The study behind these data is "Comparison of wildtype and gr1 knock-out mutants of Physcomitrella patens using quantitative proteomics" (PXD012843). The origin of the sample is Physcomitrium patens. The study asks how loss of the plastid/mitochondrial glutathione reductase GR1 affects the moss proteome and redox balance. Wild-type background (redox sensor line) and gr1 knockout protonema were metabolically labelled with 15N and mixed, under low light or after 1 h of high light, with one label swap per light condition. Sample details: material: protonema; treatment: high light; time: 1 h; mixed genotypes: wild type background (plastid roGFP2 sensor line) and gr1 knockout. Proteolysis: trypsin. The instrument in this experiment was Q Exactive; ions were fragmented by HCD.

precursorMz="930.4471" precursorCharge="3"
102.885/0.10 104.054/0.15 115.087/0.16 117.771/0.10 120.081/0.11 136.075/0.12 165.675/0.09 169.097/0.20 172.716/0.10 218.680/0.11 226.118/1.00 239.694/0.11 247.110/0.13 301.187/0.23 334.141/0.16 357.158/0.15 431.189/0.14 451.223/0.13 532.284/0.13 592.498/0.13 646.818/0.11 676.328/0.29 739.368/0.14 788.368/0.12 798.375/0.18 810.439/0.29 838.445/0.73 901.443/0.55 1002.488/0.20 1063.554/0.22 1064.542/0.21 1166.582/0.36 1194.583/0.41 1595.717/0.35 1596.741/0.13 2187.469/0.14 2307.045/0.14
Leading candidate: EVRPEAGVPQMPAFDYTPQPYDGPK (90%)
Modifications: none; Monoisotopic mass: 2788.3167 Da; Error: +1.0 ppm; Matched intensity: 69%; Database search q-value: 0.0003; Taxon: Physcomitrium patens; Residues the ladder does not order: E1-G7, P9-Q10, P12-Y16, P18-Q19, P20-D22, G23-K25
Annotated peaks: internal PQ (226.118) | b8 (838.445) | y8 (901.443) | b11 (1194.583) | y14 (1595.717) | y6 (676.328) | y3 (301.187) | b10 (1063.554) | internal PA (169.097) | y9 (1002.488) | y14++ (798.375) | internal AFD (334.141) | immonium M (104.054) | internal PQM (357.158) | internal PAFD (431.189) | b7 (739.368) | y8++ (451.223) | b10++ (532.284) | immonium Y (136.075) | immonium F (120.081)